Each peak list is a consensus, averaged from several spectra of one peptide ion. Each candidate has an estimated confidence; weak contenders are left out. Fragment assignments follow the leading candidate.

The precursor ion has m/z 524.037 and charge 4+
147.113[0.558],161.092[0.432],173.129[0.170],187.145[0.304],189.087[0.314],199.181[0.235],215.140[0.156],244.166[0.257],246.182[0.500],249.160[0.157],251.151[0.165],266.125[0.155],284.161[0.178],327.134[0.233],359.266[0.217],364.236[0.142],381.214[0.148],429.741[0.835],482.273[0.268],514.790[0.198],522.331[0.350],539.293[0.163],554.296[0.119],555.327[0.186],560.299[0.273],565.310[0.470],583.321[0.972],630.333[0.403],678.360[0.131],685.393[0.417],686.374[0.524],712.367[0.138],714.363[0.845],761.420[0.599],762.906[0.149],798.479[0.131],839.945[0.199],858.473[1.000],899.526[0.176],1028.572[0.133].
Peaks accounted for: 147.113 = y1; 246.182 = y2; 359.266 = y3; 522.331 = y4; 685.393 = y5; 798.479 = y6; 899.526 = y7; 1028.572 = y8; 514.790 = y8^2+; 839.945 = y14^2+; 560.299 = y14^3+; 189.087 = b2; 762.906 = y13-NH3^2+; 284.161 = b3-H2O; 161.092 = a2; 364.236 = int(LIH); 539.293 = int(YYIV)
Peptide candidates:
* STLIHQGEKAETLYYIVK	99%
Modifications: none
Calculated mass: 2092.1205 Da
Organism: Escherichia coli
Residues whose order the peaks leave open: S1-T2, H5-A10

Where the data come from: Source organism: Escherichia coli. The peptide ions were fragmented by HCD.